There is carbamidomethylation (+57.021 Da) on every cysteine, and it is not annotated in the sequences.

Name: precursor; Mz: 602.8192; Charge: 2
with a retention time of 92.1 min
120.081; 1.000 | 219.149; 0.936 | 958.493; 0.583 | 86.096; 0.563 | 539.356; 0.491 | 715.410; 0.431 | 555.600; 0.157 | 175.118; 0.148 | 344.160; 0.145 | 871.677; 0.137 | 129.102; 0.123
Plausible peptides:
- FVNELGELQR [0.90]
Mods: none; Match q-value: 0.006; From protein: Signal transducer and activator of transcription 1 (sta-1, Q9NAD6); Residues: 34-43; Organism: Caenorhabditis elegans; Precursor neutral mass: 1203.624 Da
Fragment matches: 175.118 [y1], 715.410 [y6], 958.493 [y8], 344.160 [b3-17], 219.149 [a2], 86.096 [Imm-L/I], 120.081 [Imm-F]

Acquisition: Sampled organism(s): Caenorhabditis elegans. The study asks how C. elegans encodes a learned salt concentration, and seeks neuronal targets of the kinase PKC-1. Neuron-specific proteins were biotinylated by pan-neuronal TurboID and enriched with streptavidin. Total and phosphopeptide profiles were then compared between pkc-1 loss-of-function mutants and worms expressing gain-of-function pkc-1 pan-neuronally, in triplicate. Sample conditions: material: whole animals, neuronal proteins labelled by TurboID; genotype: pan-neuronal pkc-1(A160E) gain of function; pan-neuronal TurboID; time: young adult; extract: streptavidin-enriched proteins, total peptides. The proteins were cleaved with trypsin. Precursors were fragmented using HCD; instrument: Q Exactive HF.